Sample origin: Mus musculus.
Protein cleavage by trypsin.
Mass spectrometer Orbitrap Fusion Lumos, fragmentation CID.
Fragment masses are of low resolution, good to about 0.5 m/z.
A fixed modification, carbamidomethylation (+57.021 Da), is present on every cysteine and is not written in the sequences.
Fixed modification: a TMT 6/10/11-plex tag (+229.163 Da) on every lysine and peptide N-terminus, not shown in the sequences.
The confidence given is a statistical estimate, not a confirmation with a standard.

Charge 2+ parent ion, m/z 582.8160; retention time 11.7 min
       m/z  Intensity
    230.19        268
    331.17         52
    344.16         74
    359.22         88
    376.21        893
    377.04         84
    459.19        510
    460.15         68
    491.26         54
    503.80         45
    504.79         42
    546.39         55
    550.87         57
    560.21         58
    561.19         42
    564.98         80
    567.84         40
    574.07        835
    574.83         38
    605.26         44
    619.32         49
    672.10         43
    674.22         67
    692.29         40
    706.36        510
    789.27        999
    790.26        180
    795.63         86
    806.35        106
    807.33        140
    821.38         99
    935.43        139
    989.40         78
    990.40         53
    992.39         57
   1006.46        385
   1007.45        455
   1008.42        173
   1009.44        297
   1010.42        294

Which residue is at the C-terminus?
The residue is lysine (K).

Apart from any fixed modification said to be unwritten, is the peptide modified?
No modifications to list.

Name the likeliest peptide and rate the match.
ESNGGDK
Match probability: 85%

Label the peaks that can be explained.
y1: 376.21
y2: 491.26
y4: 605.26
y6: 806.35
b3: 560.21
b5: 674.22
b6: 789.27
a1: 331.17
b1 or y1-NH3: 359.22
precursor-H2O^2: 574.07
y1+i: 377.04
b6+i: 790.26

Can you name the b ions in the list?
b3, b5 and b6.

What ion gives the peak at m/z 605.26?
The ion at m/z 605.26 is y4, corresponding to the last 4 residues (GGDK), charge 1+.

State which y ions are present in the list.
y1, y2, y4 and y6.